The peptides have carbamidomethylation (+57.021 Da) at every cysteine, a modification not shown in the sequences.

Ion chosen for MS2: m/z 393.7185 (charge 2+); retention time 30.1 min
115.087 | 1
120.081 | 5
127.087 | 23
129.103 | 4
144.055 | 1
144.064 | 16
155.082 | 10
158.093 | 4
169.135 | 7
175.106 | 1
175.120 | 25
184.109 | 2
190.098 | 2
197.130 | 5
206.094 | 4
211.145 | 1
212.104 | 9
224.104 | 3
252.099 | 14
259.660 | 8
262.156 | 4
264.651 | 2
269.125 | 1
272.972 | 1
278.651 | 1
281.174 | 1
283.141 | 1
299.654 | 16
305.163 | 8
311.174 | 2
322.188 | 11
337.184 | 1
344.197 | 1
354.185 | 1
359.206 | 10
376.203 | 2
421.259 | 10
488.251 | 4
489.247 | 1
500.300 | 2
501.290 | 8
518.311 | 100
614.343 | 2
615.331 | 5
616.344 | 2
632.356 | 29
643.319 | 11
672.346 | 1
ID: GPNPVFR
ID confidence: 0.99
Next best: none
Error: +5.1 ppm
Organism: Homo sapiens
Peak identities: 120.081 (F immonium), 127.087 (a2), 155.082 (b2), 158.093 (y1-NH3), 169.135 (PV-CO internal), 175.120 (y1), 184.109 (PN-CO internal), 197.130 (PV internal), 212.104 (PN internal), 252.099 (b3-NH3), 259.660 (y4++), 269.125 (b3), 305.163 (y2-NH3), 311.174 (NPV internal), 322.188 (y2), 344.197 (PVF internal), 421.259 (y3), 500.300 (y4-H2O), 501.290 (y4-NH3), 518.311 (y4), 615.331 (y5-NH3), 632.356 (y5)

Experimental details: Species sampled: Homo sapiens. Digest: trypsin. Fragmentation was done with HCD.